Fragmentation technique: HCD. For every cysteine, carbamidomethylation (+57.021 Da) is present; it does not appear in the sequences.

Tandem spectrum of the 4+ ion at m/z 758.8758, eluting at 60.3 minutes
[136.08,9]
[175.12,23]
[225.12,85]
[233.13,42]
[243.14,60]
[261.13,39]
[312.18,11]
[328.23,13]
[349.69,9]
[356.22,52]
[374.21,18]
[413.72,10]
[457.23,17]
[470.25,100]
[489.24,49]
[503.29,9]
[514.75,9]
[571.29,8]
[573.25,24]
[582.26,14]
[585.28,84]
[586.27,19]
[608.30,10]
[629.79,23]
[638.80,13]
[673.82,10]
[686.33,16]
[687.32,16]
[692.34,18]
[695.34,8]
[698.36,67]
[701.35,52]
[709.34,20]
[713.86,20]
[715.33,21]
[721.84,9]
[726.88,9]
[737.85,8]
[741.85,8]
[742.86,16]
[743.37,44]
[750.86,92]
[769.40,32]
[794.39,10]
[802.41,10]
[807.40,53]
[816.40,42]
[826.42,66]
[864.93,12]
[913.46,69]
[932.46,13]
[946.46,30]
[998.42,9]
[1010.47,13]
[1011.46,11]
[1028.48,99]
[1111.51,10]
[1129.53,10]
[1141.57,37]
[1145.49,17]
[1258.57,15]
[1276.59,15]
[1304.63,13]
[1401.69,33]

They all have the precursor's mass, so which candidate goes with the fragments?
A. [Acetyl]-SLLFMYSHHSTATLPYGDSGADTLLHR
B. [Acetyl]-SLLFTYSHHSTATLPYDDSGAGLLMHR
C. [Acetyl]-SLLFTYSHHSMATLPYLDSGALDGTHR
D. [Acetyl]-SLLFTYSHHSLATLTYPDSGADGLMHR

Option C.

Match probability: 99%
Annotation: 136.08 Imm-Y | 175.12 y1 | 225.12 b2-H2O | 233.13 internal-PY-CO | 243.14 b2 | 261.13 internal-PY | 312.18 y2 | 328.23 a3 | 349.69 y6++ | 356.22 b3 | 374.21 internal-LPY | 413.72 y8++ | 457.23 y9++ | 470.25 y4 | 489.24 internal-PYLD | 503.29 b4 | 514.75 y10++ | 571.29 y11++ | 585.28 y5 | 608.30 b10++ | 673.82 b11++ | 692.34 y13-H2O++ | 698.36 y6 | 701.35 y13++ | 709.34 b12++ | 750.86 b13-H2O++ | 769.40 y7 | 807.40 b14-H2O++ | 816.40 b14++ | 826.42 y8 | 864.93 b15++ | 913.46 y9 | 946.46 b16++ | 1010.47 y10-H2O | 1011.46 y10-NH3 | 1028.48 y10 | 1141.57 y11 | 1304.63 y12 | 1401.69 y13